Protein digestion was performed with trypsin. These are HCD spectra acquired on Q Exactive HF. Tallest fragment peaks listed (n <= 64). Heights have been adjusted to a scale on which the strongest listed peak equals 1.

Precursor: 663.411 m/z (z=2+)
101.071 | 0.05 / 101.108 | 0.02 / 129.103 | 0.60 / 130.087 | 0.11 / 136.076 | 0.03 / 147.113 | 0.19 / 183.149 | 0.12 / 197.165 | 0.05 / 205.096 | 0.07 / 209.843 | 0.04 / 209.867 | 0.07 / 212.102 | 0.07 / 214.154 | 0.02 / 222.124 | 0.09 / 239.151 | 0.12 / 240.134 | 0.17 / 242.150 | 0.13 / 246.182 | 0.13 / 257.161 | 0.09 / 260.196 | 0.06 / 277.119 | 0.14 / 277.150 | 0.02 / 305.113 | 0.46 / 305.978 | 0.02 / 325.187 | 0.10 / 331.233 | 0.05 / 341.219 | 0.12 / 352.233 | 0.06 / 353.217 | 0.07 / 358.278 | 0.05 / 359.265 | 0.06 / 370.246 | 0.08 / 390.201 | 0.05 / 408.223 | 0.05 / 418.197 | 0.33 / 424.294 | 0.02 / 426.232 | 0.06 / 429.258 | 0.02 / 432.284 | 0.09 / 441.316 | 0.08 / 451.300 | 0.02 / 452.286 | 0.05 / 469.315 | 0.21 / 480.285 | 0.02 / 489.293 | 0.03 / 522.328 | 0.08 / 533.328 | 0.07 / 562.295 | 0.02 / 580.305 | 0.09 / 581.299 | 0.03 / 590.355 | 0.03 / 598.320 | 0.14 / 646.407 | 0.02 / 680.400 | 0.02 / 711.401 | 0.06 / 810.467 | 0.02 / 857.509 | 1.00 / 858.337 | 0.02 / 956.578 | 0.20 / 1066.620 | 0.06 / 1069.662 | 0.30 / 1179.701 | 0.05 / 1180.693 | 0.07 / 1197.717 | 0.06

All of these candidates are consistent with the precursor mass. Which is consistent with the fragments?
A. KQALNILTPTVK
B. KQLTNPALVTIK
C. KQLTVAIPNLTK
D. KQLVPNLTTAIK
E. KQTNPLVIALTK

D, that is, KQLVPNLTTAIK. Series b and y, matched ions: 7 for A, 10 for B, 8 for C, 18 for D and 7 for E.

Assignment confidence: 99%
Peak labels: {"101.071": "immonium Q", "101.108": "a1", "129.103": "y1-H2O", "130.087": "y1-NH3", "147.113": "y1", "212.102": "int. PN", "214.154": "int. QL-CO", "239.151": "b2-H2O", "240.134": "b2-NH3", "242.150": "int. QL", "257.161": "b2", "260.196": "y2", "325.187": "int. PNL", "331.233": "y3", "341.219": "int. QLV", "352.233": "b3-H2O", "353.217": "b3-NH3", "370.246": "b3", "426.232": "int. PNLT", "429.258": "y8²⁺", "432.284": "y4", "441.316": "a4", "451.300": "b4-H2O", "452.286": "b4-NH3", "469.315": "b4", "489.293": "b9-H2O²⁺", "533.328": "y5", "590.355": "b11²⁺", "598.320": "int. PNLTTA", "646.407": "y6", "680.400": "b6", "857.509": "y8", "956.578": "y9", "1066.620": "b10", "1069.662": "y10", "1179.701": "b11", "1180.693": "y11-NH3", "1197.717": "y11"}